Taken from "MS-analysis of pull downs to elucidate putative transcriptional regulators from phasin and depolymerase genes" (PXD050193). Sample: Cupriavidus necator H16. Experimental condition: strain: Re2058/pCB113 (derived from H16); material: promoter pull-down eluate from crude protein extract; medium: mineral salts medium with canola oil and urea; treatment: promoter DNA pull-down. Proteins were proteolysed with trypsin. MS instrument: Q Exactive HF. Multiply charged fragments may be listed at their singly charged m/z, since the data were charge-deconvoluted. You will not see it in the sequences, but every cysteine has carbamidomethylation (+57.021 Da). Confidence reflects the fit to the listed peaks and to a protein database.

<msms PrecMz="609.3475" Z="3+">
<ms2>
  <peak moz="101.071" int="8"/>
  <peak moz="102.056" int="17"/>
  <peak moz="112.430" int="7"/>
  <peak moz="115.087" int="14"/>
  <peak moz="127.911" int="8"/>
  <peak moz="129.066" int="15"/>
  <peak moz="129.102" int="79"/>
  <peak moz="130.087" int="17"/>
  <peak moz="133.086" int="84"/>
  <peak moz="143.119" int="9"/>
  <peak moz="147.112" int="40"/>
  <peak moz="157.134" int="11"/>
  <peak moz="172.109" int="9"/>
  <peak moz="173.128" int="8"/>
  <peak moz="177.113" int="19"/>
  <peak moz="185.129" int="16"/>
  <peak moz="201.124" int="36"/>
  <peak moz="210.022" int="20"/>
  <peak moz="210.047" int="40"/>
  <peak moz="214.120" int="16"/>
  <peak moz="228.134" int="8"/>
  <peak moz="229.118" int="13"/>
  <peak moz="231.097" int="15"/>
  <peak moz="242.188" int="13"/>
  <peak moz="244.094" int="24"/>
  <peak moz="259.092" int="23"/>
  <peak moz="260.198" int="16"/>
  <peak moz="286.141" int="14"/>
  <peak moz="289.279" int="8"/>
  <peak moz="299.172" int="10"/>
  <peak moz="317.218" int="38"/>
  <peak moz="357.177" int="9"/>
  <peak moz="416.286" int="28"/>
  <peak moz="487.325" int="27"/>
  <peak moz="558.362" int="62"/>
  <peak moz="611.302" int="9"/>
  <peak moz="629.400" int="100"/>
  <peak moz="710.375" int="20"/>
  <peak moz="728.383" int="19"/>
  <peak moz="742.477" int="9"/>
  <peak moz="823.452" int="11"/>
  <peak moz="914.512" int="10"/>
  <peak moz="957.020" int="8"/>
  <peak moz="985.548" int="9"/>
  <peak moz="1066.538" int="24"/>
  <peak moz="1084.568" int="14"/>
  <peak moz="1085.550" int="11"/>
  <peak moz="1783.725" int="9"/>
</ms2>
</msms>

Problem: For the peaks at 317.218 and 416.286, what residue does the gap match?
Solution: For a gap of 99.068, the match is valine (V), with residue mass 99.068.

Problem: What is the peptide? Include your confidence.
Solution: EEIKEVLAGDIAAAVGLK (confidence 99%)

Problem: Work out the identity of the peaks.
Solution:
y1 +K: 147.112
y2 +L: 260.198
y3 +G: 317.218
y4 +V: 416.286
y5 +A: 487.325
y6 +A: 558.362
y7 +A: 629.400
y8 +I: 742.477
b2 +EE: 259.092
b6: 728.383
y1-H2O: 129.102
y1-NH3: 130.087
y2-H2O: 242.188
b5-H2O: 611.302
b6-H2O: 710.375
b7-H2O: 823.452
b10-H2O: 1066.538
a1: 102.056
a2: 231.097
internal AG-CO: 101.071
internal AG: 129.066
internal LA-CO: 157.134
internal LA: 185.129
internal EV-CO: 201.124
internal AAA: 214.120
internal AVG: 228.134
internal EV: 229.118
internal AGD: 244.094
internal GDI: 286.141
internal AAVG: 299.172
internal LAGD: 357.177

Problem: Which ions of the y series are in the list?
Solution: y1, y2, y3, y4, y5, y6, y7 and y8.